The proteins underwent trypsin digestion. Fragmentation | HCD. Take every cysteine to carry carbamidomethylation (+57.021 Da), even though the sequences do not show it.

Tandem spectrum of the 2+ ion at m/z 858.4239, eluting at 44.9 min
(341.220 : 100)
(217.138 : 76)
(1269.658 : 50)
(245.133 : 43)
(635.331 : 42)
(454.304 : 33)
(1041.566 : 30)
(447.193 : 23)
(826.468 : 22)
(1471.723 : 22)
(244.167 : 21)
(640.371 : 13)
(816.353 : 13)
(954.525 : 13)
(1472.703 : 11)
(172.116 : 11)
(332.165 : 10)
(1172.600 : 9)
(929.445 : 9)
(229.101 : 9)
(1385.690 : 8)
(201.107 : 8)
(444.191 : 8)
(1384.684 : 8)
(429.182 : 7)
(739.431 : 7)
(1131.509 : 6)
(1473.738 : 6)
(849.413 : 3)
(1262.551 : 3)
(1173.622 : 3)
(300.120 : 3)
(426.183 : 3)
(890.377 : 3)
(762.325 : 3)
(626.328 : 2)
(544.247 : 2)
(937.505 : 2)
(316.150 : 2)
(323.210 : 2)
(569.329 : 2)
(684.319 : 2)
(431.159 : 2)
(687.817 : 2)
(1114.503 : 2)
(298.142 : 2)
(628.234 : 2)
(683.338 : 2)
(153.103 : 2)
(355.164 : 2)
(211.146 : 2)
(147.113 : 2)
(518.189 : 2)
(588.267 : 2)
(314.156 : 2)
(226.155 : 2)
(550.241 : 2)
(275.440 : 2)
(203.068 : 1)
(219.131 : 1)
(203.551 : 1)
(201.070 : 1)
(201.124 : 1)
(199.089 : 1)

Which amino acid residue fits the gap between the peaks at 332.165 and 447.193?
Peak-to-peak difference 115.028; matches aspartate (D), residue mass 115.027.

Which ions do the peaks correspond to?
147.113  y1 +K
244.167  y2 +P
341.220  y3 +P
454.304  y4 +L
569.329  y5 +D
640.371  y6 +A
739.431  y7 +V
826.468  y8 +S
954.525  y9 +Q
1041.566  y10 +S
1172.600  y11 +M
1269.658  y12 +P
635.331  y12(2+)
1384.684  y13 +D
1471.723  y14 +S
245.133  b2 +ML
332.165  b3 +S
447.193  b4 +D
544.247  b5 +P
762.325  b7 +MS
890.377  b8 +Q
1262.551  b12
226.155  y2-H2O
323.210  y3-H2O
937.505  y9-NH3
626.328  y12-H2O(2+)
314.156  b3-H2O
429.182  b4-H2O
217.138  a2
849.413  prec-H2O(2+)
201.107  PM-CO internal
201.124  LS internal
203.068  SD internal
211.146  LP internal
229.101  PM internal
298.142  LSD-H2O internal
300.120  SDP internal
316.150  LSD internal
431.159  SDPM internal
444.191  PMSQ internal
1385.690  y13 isotope

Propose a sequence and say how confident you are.
  MLSDPMSQSVADLPPK | very high, 99%

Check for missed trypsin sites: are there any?
No missed cleavages.

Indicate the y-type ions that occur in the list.
y1, y2, y3, y4, y5, y6, y7, y8, y9, y10, y11, y12, y13 and y14.